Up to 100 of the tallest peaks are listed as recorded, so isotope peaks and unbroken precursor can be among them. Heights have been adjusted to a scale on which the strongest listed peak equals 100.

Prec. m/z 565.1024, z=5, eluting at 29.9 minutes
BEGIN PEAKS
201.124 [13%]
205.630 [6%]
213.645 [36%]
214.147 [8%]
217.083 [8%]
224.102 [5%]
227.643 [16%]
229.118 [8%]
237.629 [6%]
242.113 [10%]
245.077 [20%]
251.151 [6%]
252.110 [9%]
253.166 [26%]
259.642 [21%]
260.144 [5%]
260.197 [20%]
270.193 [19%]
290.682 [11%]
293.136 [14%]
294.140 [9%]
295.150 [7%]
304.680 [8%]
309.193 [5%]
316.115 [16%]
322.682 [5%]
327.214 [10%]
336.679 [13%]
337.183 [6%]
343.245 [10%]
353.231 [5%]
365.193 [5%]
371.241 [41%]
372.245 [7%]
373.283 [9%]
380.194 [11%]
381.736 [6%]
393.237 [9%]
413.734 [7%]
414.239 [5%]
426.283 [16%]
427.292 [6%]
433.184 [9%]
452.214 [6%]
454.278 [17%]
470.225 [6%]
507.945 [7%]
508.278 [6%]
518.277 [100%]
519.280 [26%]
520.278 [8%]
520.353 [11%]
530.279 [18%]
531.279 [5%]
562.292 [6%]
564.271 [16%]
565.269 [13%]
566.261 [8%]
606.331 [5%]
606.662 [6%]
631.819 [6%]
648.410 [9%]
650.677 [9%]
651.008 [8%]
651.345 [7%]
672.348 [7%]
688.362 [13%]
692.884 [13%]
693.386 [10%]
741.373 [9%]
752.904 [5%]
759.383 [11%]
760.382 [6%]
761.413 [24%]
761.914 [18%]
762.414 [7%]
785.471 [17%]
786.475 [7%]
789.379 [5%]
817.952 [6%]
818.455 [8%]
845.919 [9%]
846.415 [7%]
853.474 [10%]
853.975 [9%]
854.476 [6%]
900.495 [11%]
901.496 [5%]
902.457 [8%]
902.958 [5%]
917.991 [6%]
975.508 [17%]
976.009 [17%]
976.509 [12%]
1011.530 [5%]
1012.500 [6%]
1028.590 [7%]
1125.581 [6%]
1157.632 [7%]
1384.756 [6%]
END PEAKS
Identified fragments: 260.20 [y2], 373.28 [y3], 520.35 [y4], 648.41 [y5], 785.47 [y6], 393.24 [y6++], 900.50 [y7], 1028.59 [y8], 1157.63 [y9], 1384.76 [y11], 692.88 [y11++], 761.41 [y12++], 507.95 [y12+++], 817.95 [y13++], 853.47 [y14++], 917.99 [y15++], 975.51 [y16++], 650.68 [y16+++], 270.19 [b2], 371.24 [b3], 518.28 [b4], 259.64 [b4++], 672.35 [b6], 336.68 [b6++], 759.38 [b7], 380.19 [b7++], 752.90 [y12-NH3++], 253.17 [b2-NH3], 353.23 [b3-H2O], 454.28 [b4-CH4SO], 741.37 [b7-H2O], 343.25 [a3], 201.12 [internal SL], 217.08 [internal DE-CO], 224.10 [internal PGS-H2O], 229.12 [internal LD], 242.11 [internal PGS], 245.08 [internal DE], 251.15 [internal LH], 252.11 [internal HN], 316.12 [internal DEA], 365.19 [internal LHN], 470.23 [internal PGSLD], 260.14 [b4++ isotope], 337.18 [b6++ isotope], 372.25 [b3 isotope], 508.28 [y12+++ isotope], 519.28 [b4 isotope], 520.28 [b4 2nd isotope], 651.01 [y16+++ isotope], 651.35 [y16+++ 2nd isotope], 693.39 [y11++ isotope], 760.38 [b7 isotope], 761.91 [y12++ isotope], 762.41 [y12++ 2nd isotope], 786.48 [y6 isotope], 818.46 [y13++ isotope], 853.98 [y14++ isotope], 854.48 [y14++ 2nd isotope], 901.50 [y7 isotope], 976.01 [y16++ isotope], 976.51 [y16++ 2nd isotope]
Rank 1: IRTM[+15.9949]PGSLDEALHNLEKDHQFLLK (99%)
Bonds covered: 19 of 23
Taxon: Nitrospira moscoviensis

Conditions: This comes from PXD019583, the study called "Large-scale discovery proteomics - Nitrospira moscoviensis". The sample material stems from Nitrospira moscoviensis. The sample: strain: M-1; genome: NZ_CP011801.1; material: cells; medium: NOB mineral salts medium with nitrite; setting: membrane bioreactor, steady state; extract: membrane protein fraction (DDM solubilised). Cleaved with trypsin. Acquisition instrument: Q Exactive.